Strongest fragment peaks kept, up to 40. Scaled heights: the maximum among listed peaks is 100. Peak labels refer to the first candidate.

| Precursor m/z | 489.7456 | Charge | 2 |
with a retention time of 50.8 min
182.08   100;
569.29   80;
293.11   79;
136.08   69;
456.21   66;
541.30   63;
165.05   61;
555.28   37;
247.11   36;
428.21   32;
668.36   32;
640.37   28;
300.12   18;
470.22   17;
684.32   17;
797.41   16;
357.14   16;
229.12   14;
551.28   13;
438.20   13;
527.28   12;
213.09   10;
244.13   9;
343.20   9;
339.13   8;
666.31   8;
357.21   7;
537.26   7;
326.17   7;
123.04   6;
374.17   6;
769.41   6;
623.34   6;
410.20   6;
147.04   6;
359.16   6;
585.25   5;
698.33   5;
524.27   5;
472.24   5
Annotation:
* 182.08 = y1+
* 326.17 = b3+
* 470.22 = b5+
* 569.29 = b6+
* 668.36 = b7+
* 797.41 = b8+
* 293.11 = y2-H2O+
* 551.28 = b6-H2O+
* 541.30 = a6+
* 640.37 = a7+
* 769.41 = a8+
* 213.09 = int PD
* 229.12 = int VE
* 244.13 = int SGV
* 300.12 = int PDS
* 343.20 = int SGVV
* 357.14 = int PDSG
* 359.16 = int DSGV
* 456.21 = int PDSGV
* 555.28 = int PDSGVV
* 136.08 = Y immonium
Candidate: LPDSGVVEY (near certain)
Mods: none
Elemental formula: C44H67N9O16
Calculated mass: 977.4706 Da
Observed mass: 977.477 Da
Order taken from the database: L1-D3, S4-G5

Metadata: The sample was taken from Homo sapiens. The study identifies influenza B virus peptides presented by HLA-B*07:02, -B*08:01 and -B*35:01, using C1R B-lymphoblastoid cells transfected with each allele, infected with influenza B or left uninfected, and profiling HLA class I immunopeptidomes. This deposit holds the uninfected C1R.B*07:02 and C1R.B*35:01 samples, each split into 9 peptide fraction pools. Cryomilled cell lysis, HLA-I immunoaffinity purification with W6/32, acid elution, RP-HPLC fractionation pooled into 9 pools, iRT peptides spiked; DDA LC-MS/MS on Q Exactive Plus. Conditions of this sample: strain: C1R.B*35:01; material: B-lymphoblastoid cells; genotype: transfected with HLA-B*35:01; treatment: uninfected; extract: HLA class I peptides immunopurified with W6/32 antibody; fraction: pool 5. There was no protease digestion in this experiment.